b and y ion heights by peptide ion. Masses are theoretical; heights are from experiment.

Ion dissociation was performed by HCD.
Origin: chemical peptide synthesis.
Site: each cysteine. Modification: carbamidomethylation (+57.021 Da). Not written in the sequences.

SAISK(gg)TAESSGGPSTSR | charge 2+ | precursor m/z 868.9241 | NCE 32
159.0764	6	b(2)
175.1190	4	y(1)
262.1510	7	y(2)
272.1605	11	b(3)
359.1925	7	b(4)
363.1987	4	y(3)
450.2307	1	y(4)
547.2834	10	y(5)
601.3304	7	b(5)
604.3049	10	y(6)
661.3264	22	y(7)
689.8315	7	y(13)²⁺
702.3781	5	b(6)
733.3475	20	y(14)²⁺
748.3584	29	y(8)
773.4152	3	b(7)
789.8895	7	y(15)²⁺
835.3904	51	y(9)
902.4578	3	b(8)
964.4330	47	y(10)
989.4898	2	b(9)
1035.4701	64	y(11)
1136.5178	100	y(12)
1378.6558	13	y(13)
1465.6877	25	y(14)

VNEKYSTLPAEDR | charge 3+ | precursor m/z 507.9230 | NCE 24
175.1190	2	y(1)
214.1186	3	b(2)
290.1459	3	y(2)
294.1428	76	y(5)²⁺
343.1612	1	b(3)
350.6848	3	y(6)²⁺
411.7032	3	b(7)²⁺
419.1885	4	y(3)
468.2453	1	b(8)²⁺
490.2256	11	y(4)
587.2784	100	y(5)
634.3195	2	b(5)
654.8251	3	y(11)²⁺
700.3624	2	y(6)
711.8466	5	y(12)²⁺
721.3515	1	b(6)
822.3992	24	b(7)
935.4833	14	b(8)

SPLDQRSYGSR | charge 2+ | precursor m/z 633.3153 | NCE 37
175.1190	16	y(1)
185.0921	14	b(2)
262.1510	2	y(2)
298.1761	3	b(3)
319.1725	5	y(3)
363.1881	2	y(6)²⁺
413.2031	5	b(4)
427.2174	100	y(7)²⁺
482.2358	6	y(4)
484.7309	5	y(8)²⁺
541.2729	3	y(9)²⁺
569.2678	16	y(5)
589.7993	5	y(10)²⁺
784.3948	1	b(7)
947.4581	1	b(8)
968.4544	2	y(8)
1004.4796	2	b(9)
1091.5116	3	b(10)

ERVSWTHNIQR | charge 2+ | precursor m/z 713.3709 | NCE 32
175.1190	57	y(1)
286.1510	30	b(2)
303.1775	5	y(2)
385.2194	5	b(3)
416.2616	6	y(3)
448.7223	10	b(7)²⁺
505.7438	39	b(8)²⁺
521.2649	8	y(8)²⁺
530.3045	9	y(4)
562.2858	10	b(9)²⁺
570.7991	8	y(9)²⁺
626.3151	14	b(10)²⁺
648.8496	100	y(10)²⁺
658.3307	8	b(5)
667.3634	23	y(5)
759.3784	7	b(6)
768.4111	21	y(6)
896.4373	11	b(7)
954.4904	11	y(7)
1010.4802	8	b(8)
1041.5225	27	y(8)
1123.5643	10	b(9)
1140.5908	33	y(9)
1251.6229	22	b(10)

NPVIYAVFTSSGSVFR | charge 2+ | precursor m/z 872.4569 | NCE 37
175.1190	32	y(1)
212.1030	53	b(2)
311.1714	100	b(3)
424.2554	15	b(4)
565.3093	12	y(5)
652.3413	10	y(6)
739.3734	12	y(7)
840.4210	20	y(8)
987.4894	42	y(9)
1086.5579	25	y(10)
1157.5950	36	y(11)
1320.6583	92	y(12)
1433.7423	53	y(13)

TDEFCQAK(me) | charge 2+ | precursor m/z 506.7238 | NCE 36
161.1284	24	y(1)
217.0819	92	b(2)
232.1656	40	y(2)
260.6310	2	y(4)²⁺
334.1653	4	y(5)²⁺
346.1245	16	b(3)
360.2242	36	y(3)
520.2548	91	y(4)
667.3232	100	y(5)
796.3658	82	y(6)
911.3928	36	y(7)

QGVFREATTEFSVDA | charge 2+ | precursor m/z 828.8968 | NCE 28
186.0873	13	b(2)
205.0819	76	y(2)
285.1557	29	b(3)
304.1503	27	y(3)
391.1823	15	y(4)
432.2242	4	b(4)
495.7538	9	b(9)²⁺
538.2507	20	y(5)
560.2751	100	b(10)²⁺
588.3253	7	b(5)
633.8093	33	b(11)²⁺
667.2933	4	y(6)
677.3253	47	b(12)²⁺
717.3679	9	b(6)
726.8595	4	b(13)²⁺
784.3730	18	b(14)²⁺
788.4050	29	b(7)
889.4526	33	b(8)
990.5003	27	b(9)
1119.5430	87	b(10)
1225.5696	4	y(11)
1266.6113	44	b(11)
1353.6433	33	b(12)
1372.6379	5	y(12)
1452.7118	9	b(13)

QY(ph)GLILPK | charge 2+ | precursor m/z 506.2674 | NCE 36
147.1128	31	y(1)
244.1656	100	y(2)
357.2496	20	y(3)
372.0955	3	b(2)
429.1170	4	b(3)
470.3337	2	y(4)
542.2010	13	b(4)
640.4392	3	y(6)
655.2851	5	b(5)

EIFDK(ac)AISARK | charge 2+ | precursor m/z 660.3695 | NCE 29
147.1128	5	y(1)
243.1339	30	b(2)
303.2139	5	y(2)
374.2510	9	y(3)
390.2024	3	b(3)
408.2585	22	y(7)²⁺
461.2831	54	y(4)
465.7720	17	y(8)²⁺
505.2293	5	b(4)
539.3062	100	y(9)²⁺
574.3671	37	y(5)
587.3168	2	b(10)²⁺
595.8482	13	y(10)²⁺
645.4042	60	y(6)
675.3348	5	b(5)
746.3719	9	b(6)
815.5098	29	y(7)
859.4560	2	b(7)
930.5367	38	y(8)
1077.6051	52	y(9)
1173.6262	3	b(10)

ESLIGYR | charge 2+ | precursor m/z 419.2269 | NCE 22
175.1190	3	y(1)
217.0819	4	b(2)
254.6475	5	y(4)²⁺
311.1896	4	y(5)²⁺
330.1660	4	b(3)
338.1823	4	y(2)
395.2037	100	y(3)
508.2878	31	y(4)
621.3719	11	y(5)
708.4039	3	y(6)

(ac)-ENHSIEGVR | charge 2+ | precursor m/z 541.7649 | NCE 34
175.1190	24	y(1)
274.1874	1	y(2)
286.1034	1	b(2)
331.2088	29	y(3)
399.2169	34	y(7)²⁺
423.1623	16	b(3)
456.2383	21	y(8)²⁺
460.2514	23	y(4)
510.1943	12	b(4)
573.3355	38	y(5)
623.2784	2	b(5)
660.3675	100	y(6)
752.3210	3	b(6)
797.4265	17	y(7)
809.3424	5	b(7)
911.4694	5	y(8)